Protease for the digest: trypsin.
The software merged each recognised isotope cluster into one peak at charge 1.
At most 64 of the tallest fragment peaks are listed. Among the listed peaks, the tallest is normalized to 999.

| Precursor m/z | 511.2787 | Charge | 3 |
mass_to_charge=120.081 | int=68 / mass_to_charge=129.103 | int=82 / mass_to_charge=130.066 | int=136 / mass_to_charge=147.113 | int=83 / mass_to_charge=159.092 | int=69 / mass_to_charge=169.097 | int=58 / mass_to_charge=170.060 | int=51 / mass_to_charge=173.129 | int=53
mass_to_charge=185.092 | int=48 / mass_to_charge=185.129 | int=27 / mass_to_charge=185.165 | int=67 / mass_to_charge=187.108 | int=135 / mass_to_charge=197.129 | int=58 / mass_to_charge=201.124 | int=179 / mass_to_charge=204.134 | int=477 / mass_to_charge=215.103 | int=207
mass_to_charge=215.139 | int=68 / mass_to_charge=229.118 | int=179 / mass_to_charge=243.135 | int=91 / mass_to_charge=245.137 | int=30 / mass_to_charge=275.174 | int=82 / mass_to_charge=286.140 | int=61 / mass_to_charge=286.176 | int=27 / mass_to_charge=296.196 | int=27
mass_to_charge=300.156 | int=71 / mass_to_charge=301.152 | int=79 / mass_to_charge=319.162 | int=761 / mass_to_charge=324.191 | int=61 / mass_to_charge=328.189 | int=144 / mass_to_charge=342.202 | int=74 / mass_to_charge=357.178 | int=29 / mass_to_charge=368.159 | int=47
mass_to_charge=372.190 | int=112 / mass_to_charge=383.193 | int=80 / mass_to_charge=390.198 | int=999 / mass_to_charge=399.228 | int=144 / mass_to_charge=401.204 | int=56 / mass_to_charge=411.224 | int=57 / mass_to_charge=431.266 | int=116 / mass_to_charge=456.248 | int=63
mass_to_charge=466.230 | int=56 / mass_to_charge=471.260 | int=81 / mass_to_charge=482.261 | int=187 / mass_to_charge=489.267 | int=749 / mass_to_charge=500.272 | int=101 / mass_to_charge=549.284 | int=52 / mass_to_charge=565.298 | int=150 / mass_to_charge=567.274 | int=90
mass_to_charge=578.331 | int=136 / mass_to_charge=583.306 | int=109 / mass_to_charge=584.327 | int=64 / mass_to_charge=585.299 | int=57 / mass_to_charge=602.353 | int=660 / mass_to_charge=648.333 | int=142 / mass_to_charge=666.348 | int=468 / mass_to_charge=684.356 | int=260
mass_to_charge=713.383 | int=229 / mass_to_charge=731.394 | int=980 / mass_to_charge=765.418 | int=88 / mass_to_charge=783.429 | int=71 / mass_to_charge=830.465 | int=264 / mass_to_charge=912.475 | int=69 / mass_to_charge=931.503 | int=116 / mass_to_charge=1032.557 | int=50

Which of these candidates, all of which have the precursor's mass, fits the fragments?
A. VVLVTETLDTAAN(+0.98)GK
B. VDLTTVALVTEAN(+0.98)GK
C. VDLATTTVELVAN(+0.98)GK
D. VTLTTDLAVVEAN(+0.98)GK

Select C (VDLATTTVELVAN(+0.98)GK). How many b and y ions does each candidate match? 4 for A, 6 for B, 15 for C and 6 for D.

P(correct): 0.99
Ion assignments: 129.103 = y1-H2O, 147.113 = y1, 173.129 = int(TV-CO), 185.129 = int(LA), 187.108 = a2, 201.124 = int(TV), 204.134 = y2, 215.103 = b2, 215.139 = int(EL-CO), 229.118 = int(DL), 243.135 = int(EL), 245.137 = y5 2+, 286.140 = int(VAN(+0.98)), 286.176 = int(LAT), 300.156 = int(DLA), 301.152 = y3-H2O, 319.162 = y3, 324.191 = int(VEL-H2O), 328.189 = b3, 342.202 = int(VEL), 372.190 = y4-H2O, 390.198 = y4, 399.228 = b4, 401.204 = int(DLAT), 482.261 = b5-H2O, 489.267 = y5, 500.272 = b5, 583.306 = b6-H2O, 602.353 = y6, 684.356 = b7-H2O, 713.383 = y7-H2O, 731.394 = y7, 783.429 = b8-H2O, 830.465 = y8, 912.475 = b9-H2O, 931.503 = y9, 1032.557 = y10